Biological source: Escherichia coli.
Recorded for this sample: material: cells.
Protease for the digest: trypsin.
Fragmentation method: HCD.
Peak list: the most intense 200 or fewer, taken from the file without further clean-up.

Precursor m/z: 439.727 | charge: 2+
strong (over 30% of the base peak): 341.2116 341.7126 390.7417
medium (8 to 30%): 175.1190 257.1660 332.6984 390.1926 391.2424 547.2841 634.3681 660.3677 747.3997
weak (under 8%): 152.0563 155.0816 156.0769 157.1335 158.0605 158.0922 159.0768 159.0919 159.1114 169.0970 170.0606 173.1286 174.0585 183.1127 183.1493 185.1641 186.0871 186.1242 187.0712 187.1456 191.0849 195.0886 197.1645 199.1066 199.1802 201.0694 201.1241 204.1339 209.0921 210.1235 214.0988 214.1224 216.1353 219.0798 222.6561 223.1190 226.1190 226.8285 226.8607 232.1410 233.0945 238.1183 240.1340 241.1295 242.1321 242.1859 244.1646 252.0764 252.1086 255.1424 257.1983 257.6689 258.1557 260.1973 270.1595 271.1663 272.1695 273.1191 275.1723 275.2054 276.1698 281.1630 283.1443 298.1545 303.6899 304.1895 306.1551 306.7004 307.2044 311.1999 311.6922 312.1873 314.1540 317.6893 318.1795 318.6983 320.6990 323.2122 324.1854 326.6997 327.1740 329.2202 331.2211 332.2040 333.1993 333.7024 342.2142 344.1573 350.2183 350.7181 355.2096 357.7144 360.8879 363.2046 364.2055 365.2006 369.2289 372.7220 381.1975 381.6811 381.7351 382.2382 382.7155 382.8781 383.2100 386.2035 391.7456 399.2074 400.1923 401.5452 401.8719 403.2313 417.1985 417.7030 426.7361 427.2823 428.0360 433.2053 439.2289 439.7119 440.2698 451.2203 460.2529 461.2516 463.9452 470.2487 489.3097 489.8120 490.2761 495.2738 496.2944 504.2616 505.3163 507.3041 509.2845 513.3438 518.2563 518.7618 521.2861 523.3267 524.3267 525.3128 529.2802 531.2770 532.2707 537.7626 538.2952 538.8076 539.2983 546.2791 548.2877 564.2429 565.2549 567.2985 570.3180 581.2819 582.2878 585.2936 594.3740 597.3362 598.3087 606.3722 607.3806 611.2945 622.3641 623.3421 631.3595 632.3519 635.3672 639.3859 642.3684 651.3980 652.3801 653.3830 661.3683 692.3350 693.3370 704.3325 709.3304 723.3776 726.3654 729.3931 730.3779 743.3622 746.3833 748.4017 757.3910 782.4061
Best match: MSISGQAGK (confidence 90%)
Mods: none | Monoisotopic mass: 877.4328 Da | Matched intensity: 14% | Backbone bonds with an ion: 7 of 8 | Source protein: Outer membrane protein YfaZ (yfaZ, P76471) | Position in protein: 22-30 | Precursor neutral mass: 877.439 Da | Stretches of unproven order: G8-K9
Explained peaks: y2-H2O at 186.1242, a2 at 191.0849, b2-H2O at 201.0694, y2 at 204.1339, b2 at 219.0798, y3 at 275.1723, b3-H2O at 314.1540, y8-H2O(2+) at 365.2006, y4-NH3 at 386.2035, y4 at 403.2313, y5 at 460.2529, y5+i at 461.2516, y6 at 547.2841, y6+i at 548.2877, y7 at 660.3677, y7+i at 661.3683, y8-H2O at 729.3931, y8-NH3 at 730.3779, y8 at 747.3997, y8+i at 748.4017